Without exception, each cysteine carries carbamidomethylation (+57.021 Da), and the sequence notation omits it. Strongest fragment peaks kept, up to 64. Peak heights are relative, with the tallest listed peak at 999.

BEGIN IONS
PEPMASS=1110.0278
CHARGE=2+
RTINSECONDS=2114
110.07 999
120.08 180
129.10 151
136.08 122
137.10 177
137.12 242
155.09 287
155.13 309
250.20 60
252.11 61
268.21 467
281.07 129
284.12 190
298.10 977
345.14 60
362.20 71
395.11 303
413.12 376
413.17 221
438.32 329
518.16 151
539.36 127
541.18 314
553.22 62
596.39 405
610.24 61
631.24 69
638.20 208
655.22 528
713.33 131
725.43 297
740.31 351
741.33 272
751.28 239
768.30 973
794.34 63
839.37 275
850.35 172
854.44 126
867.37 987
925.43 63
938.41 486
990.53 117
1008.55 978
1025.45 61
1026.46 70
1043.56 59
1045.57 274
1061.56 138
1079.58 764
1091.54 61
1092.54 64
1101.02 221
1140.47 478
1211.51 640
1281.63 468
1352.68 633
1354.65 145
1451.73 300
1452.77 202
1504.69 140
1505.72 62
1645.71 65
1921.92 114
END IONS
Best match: HCDQNLVASDAPGEEGTGILK(+8.01)
Est. probability: 99%
Alternative assignments: none found
Monoisotopic mass: 2218.0416 Da; Bonds covered: 16 of 20; Protein match: Myb/SANT-like DNA-binding domain-containing protein 7 (MSANTD7, A0A1W2PQ72); Residues: 120-140; Organism: Homo sapiens
Ion assignments:
  110.07 immonium H
  137.12 y1-H2O
  155.13 y1
  250.20 y2-H2O
  268.21 y2
  284.12 DAP internal
  298.10 b2
  395.11 b3-H2O
  413.12 b3
  413.17 PGEE internal
  438.32 y4
  518.16 CDQN internal
  539.36 y5
  541.18 b4
  596.39 y6
  638.20 b5-NH3
  655.22 b5
  725.43 y7
  740.31 a6
  751.28 b6-NH3
  768.30 b6
  850.35 b7-NH3
  867.37 b7
  938.41 b8
  990.53 y10-H2O
  1008.55 y10
  1025.45 b9
  1026.46 b9+i
  1061.56 y11-H2O
  1079.58 y11
  1101.02 precursor-H2O^2
  1140.47 b10
  1211.51 b11
  1281.63 y13
  1352.68 y14
  1451.73 y15

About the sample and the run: organism=Homo sapiens. The sample: strain: HEK293T; material: nuclear extract pull-down; extract: mononucleosome pull-down, in-gel digest; bait: H2AK119ub1 mononucleosome and unmodified H2A mononucleosome mixed. Enzyme used for proteolysis: trypsin. MS2 spectra: HCD, acquired on Q Exactive.